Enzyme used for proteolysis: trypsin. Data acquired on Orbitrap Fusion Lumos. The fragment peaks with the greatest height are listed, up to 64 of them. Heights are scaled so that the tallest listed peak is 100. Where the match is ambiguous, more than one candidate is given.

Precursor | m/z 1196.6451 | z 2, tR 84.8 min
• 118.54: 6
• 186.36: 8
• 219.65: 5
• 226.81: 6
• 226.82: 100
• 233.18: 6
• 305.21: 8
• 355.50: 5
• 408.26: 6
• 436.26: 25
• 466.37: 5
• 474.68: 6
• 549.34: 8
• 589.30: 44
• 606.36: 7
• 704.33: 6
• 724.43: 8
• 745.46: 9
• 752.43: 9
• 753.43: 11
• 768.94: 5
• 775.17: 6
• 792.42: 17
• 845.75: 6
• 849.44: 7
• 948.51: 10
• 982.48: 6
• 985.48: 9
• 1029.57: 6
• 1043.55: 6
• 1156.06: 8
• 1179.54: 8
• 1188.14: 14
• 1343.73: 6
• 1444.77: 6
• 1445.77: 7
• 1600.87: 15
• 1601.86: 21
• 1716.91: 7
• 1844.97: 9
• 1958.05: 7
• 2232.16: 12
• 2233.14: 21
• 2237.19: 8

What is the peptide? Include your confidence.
{"(+304.21)-MLGADGVTAGSVLLVDSVNNR": "firm, 99%"}

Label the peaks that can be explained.
y5 (589.30); y6 (704.33); y9 (1029.57); y13 (1343.73); y14 (1444.77); y16 (1600.87); b1 (436.26); b2 (549.34); b3 (606.36); b5 (792.42); b6 (849.44); b7 (948.51); a1 (408.26); precursor-NH3 2+ (1188.14); whole tag (305.21); y14 isotope (1445.77); y16 isotope (1601.86)

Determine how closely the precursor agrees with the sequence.
The calculated value is m/z 1196.6449, and the resulting error is +0.2 ppm.